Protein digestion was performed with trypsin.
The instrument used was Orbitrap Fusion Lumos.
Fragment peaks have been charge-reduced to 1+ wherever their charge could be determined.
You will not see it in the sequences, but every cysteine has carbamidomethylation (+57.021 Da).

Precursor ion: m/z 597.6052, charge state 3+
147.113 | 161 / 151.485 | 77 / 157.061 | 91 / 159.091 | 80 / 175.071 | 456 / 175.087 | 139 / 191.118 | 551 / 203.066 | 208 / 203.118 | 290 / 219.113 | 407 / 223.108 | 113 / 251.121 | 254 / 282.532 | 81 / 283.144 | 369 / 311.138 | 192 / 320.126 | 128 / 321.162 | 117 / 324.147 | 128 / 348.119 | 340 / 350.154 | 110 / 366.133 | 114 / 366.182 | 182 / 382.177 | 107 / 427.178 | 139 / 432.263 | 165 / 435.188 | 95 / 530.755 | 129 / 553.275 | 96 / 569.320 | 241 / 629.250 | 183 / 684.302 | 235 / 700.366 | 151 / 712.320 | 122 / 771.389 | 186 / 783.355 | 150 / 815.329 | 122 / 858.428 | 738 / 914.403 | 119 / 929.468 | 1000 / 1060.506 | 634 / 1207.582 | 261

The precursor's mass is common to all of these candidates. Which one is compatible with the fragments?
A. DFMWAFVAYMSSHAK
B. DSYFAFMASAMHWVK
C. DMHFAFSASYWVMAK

Final answer: B, DSYFAFMASAMHWVK. Totals of matched b and y ions: 1 for A, 12 for B and 1 for C.

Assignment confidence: secure
Fragment ions:
147.113	y1
159.091	imm. W
175.071	a2
191.118	int(FA-CO)
203.066	b2
219.113	int(FA)
283.144	int(YF-CO)
311.138	int(YF)
324.147	int(HW)
348.119	b3-H2O
350.154	int(AFM)
366.133	b3
366.182	int(FAF)
382.177	int(YFA)
427.178	int(SAMH)
432.263	y3
530.755	y9++
569.320	y4
700.366	y5
771.389	y6
858.428	y7
929.468	y8
1060.506	y9
1207.582	y10